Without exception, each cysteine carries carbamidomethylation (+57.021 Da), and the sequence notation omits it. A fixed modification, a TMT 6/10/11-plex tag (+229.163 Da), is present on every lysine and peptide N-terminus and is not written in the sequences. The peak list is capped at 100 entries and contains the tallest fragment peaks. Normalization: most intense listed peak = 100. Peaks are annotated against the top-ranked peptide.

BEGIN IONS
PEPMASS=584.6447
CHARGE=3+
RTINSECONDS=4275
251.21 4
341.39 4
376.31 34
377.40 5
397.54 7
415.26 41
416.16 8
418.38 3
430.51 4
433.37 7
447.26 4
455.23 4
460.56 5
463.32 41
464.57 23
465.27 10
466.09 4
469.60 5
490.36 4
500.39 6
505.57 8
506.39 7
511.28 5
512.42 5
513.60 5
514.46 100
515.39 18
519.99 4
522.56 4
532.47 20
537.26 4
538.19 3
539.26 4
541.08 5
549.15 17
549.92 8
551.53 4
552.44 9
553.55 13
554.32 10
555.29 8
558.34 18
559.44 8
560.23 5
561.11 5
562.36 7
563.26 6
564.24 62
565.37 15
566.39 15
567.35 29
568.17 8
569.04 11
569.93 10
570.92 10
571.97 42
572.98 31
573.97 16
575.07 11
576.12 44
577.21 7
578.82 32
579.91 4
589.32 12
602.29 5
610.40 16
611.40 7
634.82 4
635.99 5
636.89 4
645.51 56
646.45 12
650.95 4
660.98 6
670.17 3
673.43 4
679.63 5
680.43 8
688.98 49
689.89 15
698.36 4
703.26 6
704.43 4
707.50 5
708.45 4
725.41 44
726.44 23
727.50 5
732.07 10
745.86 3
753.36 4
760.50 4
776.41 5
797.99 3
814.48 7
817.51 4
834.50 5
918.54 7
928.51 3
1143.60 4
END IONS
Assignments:
m/z 514.46: b7++
m/z 645.51: b9++
m/z 688.98: b10++
m/z 725.41: y4
m/z 571.97: b8++
m/z 463.32: y2
m/z 376.31: y1
m/z 578.82: precursor-H2O+++
m/z 726.44: y4 13C
m/z 610.40: y3
m/z 589.32: b3
m/z 505.57: b7-H2O++
m/z 611.40: y3 13C
m/z 814.48: b5
m/z 377.40: y1 13C
m/z 928.51: b6
Possible identities:
#1 ETEPQNVDFSK - high, 99%
PTMs: only the fixed ones
Molecular formula: C71[13C]8H124N16[15N]2O26
Calculated mass: 1750.9143 Da
Explained intensity: 38%
Bonds covered: 7 of 10
Observed mass: 1750.912 Da

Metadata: The sample analysed here came from Homo sapiens. The sample: material: GFP-trap pulldown from cultured cells; treatment: GFP-trap pull-down; method: TMT 10plex, high-pH fractionated, SPS-MS3, Proteome Discoverer result file. Proteins were subjected to digestion with trypsin. Which fragmentation method? CID. The fragment scans are low resolution (about ±0.5 m/z).